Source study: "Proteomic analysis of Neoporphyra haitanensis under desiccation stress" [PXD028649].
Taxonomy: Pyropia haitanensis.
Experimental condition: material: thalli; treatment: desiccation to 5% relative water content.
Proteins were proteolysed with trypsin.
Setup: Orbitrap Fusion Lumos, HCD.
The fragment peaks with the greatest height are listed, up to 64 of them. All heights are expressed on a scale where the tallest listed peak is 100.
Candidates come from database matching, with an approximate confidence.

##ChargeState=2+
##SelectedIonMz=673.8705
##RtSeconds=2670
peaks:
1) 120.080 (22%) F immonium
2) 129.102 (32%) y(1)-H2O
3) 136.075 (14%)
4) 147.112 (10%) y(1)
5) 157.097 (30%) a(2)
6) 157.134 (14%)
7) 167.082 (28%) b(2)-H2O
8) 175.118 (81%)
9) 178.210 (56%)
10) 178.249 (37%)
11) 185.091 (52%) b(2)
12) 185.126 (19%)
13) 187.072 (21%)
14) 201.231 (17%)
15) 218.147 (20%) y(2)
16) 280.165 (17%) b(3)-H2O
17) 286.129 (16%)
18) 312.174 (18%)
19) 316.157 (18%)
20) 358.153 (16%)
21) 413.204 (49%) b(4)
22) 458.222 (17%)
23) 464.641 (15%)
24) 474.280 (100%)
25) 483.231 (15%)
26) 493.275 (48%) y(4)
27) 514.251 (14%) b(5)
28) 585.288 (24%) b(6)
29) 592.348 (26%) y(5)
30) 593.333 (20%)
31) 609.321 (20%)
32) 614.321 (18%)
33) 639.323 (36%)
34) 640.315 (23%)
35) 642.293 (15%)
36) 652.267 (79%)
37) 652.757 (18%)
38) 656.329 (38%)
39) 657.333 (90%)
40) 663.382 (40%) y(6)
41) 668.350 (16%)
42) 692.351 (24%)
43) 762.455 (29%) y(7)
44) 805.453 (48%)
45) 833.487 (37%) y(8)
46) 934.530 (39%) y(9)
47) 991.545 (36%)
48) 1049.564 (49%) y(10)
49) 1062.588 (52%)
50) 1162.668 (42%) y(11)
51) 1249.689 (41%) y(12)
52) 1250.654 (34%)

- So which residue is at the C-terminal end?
  It is lysine (K).

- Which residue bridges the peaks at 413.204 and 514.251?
  A residue mass of 101.048, that of threonine (T), matches the observed gap of 101.047.

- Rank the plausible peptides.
  PSLDTAVAVFQAK (near certain)

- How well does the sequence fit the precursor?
  The m/z should be 673.8694 in theory, so the error is +1.7 ppm.

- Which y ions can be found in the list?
  y1, y2, y4, y5, y6, y7, y8, y9, y10, y11 and y12.